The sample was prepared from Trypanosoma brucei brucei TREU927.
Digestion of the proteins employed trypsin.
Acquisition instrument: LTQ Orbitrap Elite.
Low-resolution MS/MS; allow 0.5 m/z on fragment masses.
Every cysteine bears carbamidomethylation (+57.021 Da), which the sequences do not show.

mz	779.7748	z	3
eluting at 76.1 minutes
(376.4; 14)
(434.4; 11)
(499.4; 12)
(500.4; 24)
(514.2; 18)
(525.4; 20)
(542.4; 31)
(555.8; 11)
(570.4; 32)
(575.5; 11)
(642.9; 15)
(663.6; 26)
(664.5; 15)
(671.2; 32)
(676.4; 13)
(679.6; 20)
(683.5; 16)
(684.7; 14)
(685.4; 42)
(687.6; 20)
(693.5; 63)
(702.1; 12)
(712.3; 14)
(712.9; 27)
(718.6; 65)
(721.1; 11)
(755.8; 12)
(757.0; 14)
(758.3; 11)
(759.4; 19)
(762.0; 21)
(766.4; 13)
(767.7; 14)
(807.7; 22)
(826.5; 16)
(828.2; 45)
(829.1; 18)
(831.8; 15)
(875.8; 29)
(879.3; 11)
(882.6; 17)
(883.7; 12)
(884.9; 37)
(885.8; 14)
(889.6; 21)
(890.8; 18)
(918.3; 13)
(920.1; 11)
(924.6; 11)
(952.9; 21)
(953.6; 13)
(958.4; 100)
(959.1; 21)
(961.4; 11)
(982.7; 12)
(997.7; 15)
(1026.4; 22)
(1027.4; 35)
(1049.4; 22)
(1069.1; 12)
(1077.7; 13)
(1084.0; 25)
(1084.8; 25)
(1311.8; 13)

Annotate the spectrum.
- y17(2+), 958.4
- y19(3+), 718.6
- y15(2+), 828.2
- y16(2+), 884.9
- b5, 570.4
- y12(2+), 671.2
- y9(2+) or a5, 542.4
- y5, 663.6
- y4, 500.4
- y7, 889.6
- b8, 882.6
- b6, 683.5
- y11(2+), 642.9
- b9, 997.7
- b13, 1311.8
- b9(2+), 499.4

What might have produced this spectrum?
ALTHFLAQDGTVGHLLYVLLR [secure]

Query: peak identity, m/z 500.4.
The peak at m/z 500.4 is the ion y4, which here means the last 4 residues (VLLR), charge 1+.

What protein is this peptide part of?
Uncharacterized protein (Tb06.3D8.320, Q583U2), residues 339 to 359.

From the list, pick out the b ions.
b5, b6, b8, b9 and b13.

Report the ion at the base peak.
The ion y17(2+) gives the peak at m/z 958.4; it corresponds to the last 17 residues (FLAQDGTVGHLLYVLLR), charge 2+.